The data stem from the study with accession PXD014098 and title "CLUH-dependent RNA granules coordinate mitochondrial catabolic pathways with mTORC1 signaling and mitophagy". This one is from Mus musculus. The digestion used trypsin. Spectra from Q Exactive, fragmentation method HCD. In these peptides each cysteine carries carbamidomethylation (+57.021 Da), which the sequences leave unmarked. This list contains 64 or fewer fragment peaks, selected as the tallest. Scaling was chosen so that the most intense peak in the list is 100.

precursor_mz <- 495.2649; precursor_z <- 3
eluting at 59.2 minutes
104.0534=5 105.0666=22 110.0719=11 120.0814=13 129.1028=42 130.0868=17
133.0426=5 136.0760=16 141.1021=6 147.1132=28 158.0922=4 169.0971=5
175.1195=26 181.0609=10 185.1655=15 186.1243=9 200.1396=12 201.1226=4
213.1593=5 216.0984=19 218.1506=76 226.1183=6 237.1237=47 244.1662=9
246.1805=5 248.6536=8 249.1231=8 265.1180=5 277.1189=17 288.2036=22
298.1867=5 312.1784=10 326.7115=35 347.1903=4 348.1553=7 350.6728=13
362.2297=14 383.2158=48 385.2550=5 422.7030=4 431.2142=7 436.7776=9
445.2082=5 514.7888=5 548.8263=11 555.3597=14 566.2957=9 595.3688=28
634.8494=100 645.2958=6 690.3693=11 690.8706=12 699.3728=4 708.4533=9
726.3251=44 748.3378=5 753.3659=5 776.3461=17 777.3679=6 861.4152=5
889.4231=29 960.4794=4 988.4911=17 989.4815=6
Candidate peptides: {"SQGDRTMLVIAHR": 0.99}
Mods: none
Chemical formula: C61H106N22O19S
Mass error: +0.2 ppm
Backbone bonds with an ion: 9 of 12
Protein: Antigen peptide transporter 2 (Tap2, P36371)
Location: 649-661
Taxon: Mus musculus
Measured neutral mass: 1482.773 Da
Order not shown by the fragments: S1-Q2, G3-D4, R5-T6
Identified fragments:
- y11²⁺, 634.8494
- y3, 383.2158
- b8, 889.4231
- y5, 595.3688
- y1, 175.1195
- b2, 216.0984
- b9, 988.4911
- y12-NH3²⁺+i, 690.8706
- imm. H, 110.0719
- y9²⁺, 548.8263
- y12-NH3²⁺, 690.3693
- y2, 312.1784
- y6, 708.4533
- y4²⁺, 248.6536
- b6, 645.2958
- imm. M, 104.0534
- y5²⁺, 298.1867
- y1-NH3, 158.0922